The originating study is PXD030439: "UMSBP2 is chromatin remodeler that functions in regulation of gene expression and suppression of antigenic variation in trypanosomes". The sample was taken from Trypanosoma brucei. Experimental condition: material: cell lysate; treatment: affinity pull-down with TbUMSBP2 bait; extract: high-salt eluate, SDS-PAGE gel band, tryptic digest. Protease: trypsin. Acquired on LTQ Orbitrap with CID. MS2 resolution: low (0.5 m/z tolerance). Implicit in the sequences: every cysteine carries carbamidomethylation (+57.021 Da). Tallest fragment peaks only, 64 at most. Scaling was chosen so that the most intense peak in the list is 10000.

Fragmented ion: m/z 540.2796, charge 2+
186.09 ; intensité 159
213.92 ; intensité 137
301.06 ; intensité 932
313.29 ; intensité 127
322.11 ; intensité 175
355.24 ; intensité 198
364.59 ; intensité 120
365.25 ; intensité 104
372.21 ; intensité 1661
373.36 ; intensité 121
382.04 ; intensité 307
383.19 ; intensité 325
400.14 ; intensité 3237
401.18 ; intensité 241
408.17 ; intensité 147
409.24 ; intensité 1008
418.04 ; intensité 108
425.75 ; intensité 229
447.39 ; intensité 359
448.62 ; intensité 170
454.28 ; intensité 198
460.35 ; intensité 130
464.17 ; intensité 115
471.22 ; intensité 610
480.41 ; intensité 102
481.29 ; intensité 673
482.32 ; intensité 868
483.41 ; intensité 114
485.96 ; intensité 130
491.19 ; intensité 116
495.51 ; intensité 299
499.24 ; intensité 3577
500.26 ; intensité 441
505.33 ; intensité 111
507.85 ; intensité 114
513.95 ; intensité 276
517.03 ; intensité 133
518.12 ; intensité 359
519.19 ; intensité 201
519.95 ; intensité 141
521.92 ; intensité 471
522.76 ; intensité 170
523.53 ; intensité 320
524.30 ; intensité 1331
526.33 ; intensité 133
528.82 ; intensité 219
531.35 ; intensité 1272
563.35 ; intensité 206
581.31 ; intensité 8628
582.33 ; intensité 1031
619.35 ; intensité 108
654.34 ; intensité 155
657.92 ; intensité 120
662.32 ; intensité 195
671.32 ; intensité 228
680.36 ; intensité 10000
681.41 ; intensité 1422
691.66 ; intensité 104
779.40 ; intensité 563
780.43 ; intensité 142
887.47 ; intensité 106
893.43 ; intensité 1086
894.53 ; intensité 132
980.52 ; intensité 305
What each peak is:
y3 +SFR: 409.24
y4 +D: 524.30
y5 +G: 581.31
y6 +V: 680.36
y7 +V: 779.40
y8 +N: 893.43
y8^2: 447.39
y9 +S: 980.52
b3 +VSN: 301.06
b4 +V: 400.14
b5 +V: 499.24
b7 +GD: 671.32
y5-18: 563.35
b4-17: 383.19
b5-18: 481.29
b5-17: 482.32
a4: 372.21
a5: 471.22
parent-18^2: 531.35
b4+i: 401.18
b5-17+i: 483.41
b5+i: 500.26
y5+i: 582.33
y6+i: 681.41
y7+i: 780.43
y8+i: 894.53
Ranking:
1) VSNVVGDSFR - 0.99
Modifications: none
Intensity explained: 86%
Bonds covered: 7 of 9
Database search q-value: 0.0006
Protein match: Hydroxymethylglutaryl-CoA synthase (Tb08.11J15.640, Q57YL2)
Residues: 39-48
Measured neutral mass: 1078.545 Da
Residues the ladder does not order: S8-R10